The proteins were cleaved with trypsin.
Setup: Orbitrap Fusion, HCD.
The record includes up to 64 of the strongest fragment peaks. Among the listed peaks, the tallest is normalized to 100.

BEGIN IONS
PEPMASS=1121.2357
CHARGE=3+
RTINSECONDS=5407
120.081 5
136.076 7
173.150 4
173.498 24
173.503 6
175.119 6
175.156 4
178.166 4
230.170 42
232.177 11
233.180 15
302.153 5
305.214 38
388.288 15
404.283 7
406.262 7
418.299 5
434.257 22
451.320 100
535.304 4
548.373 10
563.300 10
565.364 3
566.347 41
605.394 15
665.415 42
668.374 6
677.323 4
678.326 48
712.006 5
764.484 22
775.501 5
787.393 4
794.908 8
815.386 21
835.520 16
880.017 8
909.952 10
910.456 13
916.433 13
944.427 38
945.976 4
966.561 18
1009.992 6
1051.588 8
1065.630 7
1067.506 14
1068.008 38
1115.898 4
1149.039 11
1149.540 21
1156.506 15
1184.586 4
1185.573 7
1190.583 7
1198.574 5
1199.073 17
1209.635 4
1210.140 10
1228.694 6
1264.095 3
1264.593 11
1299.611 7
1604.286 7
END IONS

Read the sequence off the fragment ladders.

Given a precursor m/z of 1121.2357 and a charge of 3+, the neutral mass equals 3360.685 Da.

Reading the y ions from the C-terminus, with water plus a proton (19.018) as the start:
y1 451.320: +432.302 = K(+304.21)
y2 566.347: +115.027 = D
y3 665.415: +99.068 = V
y4 764.484: +99.069 = V
y5 835.520: +71.036 = A
y6 966.561: +131.041 = M
y7 1065.630: +99.069 = V
y8 1228.694: +163.064 = Y
Mass difference, last y ion to MH+: 2133.00 = a gap, not read here

With a proton (1.007) as the starting point, the b ladder from the N-terminus reads:
b1 434.257: +433.250 = E with the terminal +304.21
b2 563.300: +129.043 = E
b3 678.326: +115.026 = D
b4 815.386: +137.060 = H
b5 944.427: +129.041 = E
b7 1156.506: +212.079 = a gap, perhaps D + P

b 1156.506 plus y 1228.694 differs from the neutral mass plus two protons by 977.50 = a gap, not read here

Partial sequence: (+304.21)-EEDHE{212.079}{977.50}YVMAVVDK(+304.21).

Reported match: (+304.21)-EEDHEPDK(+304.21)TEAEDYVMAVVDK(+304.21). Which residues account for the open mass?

212.079: PD, 212.080 by calculation
977.50: K(+304.21)TEAED, 977.499 by calculation
Total: 3360.685 Da calculated, 3360.685 Da from the precursor.

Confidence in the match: 0.99
Assigned peaks:
y1 451.320
y2 566.347
y3 665.415
y4 764.484
y5 835.520
y6 966.561
y7 1065.630
y8 1228.694
y16^2 1209.635
b1 434.257
b2 563.300
b3 678.326
b4 815.386
b5 944.427
b7 1156.506
b8^2 794.908
b10^2 909.952
b12^2 1009.992
b13^2 1067.506
b14^2 1149.039
b15^2 1198.574
b16^2 1264.095
b17^2 1299.611
a1 406.262
a2 535.304
a4 787.393
a5 916.433
internal VMA 302.153
Imm-Y 136.076
whole tag 305.214
b10^2 M+1 910.456
b14^2 M+1 1149.540
y16^2 M+1 1210.140